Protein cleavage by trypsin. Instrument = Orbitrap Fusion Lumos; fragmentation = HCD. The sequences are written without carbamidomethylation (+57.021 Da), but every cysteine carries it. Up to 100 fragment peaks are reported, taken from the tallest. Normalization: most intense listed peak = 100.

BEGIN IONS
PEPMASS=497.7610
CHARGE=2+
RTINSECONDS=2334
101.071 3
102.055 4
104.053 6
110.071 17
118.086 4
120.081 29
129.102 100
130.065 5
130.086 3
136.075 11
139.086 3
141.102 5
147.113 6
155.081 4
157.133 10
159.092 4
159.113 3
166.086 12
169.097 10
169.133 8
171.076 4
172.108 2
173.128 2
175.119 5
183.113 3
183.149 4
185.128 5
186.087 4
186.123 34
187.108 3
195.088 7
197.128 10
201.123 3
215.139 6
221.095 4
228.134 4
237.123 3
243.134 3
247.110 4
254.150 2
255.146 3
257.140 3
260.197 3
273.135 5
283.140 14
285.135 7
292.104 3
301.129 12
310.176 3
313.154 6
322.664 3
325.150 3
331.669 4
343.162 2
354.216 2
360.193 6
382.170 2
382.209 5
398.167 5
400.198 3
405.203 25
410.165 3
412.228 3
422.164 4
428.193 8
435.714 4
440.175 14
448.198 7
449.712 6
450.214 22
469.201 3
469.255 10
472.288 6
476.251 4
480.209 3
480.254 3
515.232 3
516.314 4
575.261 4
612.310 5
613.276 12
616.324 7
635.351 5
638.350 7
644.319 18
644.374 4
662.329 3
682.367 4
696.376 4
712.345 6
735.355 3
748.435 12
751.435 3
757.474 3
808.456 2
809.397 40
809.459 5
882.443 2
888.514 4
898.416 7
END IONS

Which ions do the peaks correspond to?
y1 +F = 166.086, y2 +F = 313.154, y3 +H = 450.214, y4 +Y = 613.276, y5 +V = 712.345, y6 +P = 809.397, y6(2+) = 405.203, y7(2+) +K = 469.255, b2 +GK = 186.123, b6 = 682.367, b2-NH3 = 169.097, b4-NH3(2+) = 183.113, PVY internal = 360.193, VYH internal = 400.198, YHF internal = 448.198, PVYHF internal = 644.319, H immonium = 110.071, F immonium = 120.081, Y immonium = 136.075

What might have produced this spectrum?
1) GKPVYHFF (prob. 0.99)